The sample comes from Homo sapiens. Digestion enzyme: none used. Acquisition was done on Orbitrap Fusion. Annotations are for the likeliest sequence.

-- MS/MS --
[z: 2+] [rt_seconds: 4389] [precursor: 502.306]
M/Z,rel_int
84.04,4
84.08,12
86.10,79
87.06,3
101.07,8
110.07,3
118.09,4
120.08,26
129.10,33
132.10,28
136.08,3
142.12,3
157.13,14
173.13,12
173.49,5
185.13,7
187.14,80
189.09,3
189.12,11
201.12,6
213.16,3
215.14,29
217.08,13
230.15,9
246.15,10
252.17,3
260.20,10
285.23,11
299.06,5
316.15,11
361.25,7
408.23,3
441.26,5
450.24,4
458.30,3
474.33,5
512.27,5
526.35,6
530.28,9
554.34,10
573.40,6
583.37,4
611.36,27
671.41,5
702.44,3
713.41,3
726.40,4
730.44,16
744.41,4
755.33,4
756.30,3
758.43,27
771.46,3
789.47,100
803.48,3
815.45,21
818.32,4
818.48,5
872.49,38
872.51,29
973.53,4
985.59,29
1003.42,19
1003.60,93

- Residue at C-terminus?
  L/I, leucine or isoleucine.

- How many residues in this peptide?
  Length: 9 residues.

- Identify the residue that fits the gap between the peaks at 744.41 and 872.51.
  gap=128.10; residue=lysine (K); residue mass=128.09

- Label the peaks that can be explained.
  789.47  y7
1003.60  precursor
187.14  a2
86.10  L/I immonium
872.51  b8
215.14  b2
132.10  y1
217.08  int SE
173.13  int LS-CO
84.08  K-NH3 immonium
316.15  int SEV
260.20  y2
230.15  int TK
530.28  b5
361.25  y3
201.12  int LS
573.40  y5
512.27  b5-H2O
474.33  y4
726.40  b7-H2O
84.04  E-H2O immonium
744.41  b7
702.44  y6
213.16  int VL
771.46  y7-H2O
189.09  int SE-CO

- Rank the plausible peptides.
  TLSEVLTKI (99%)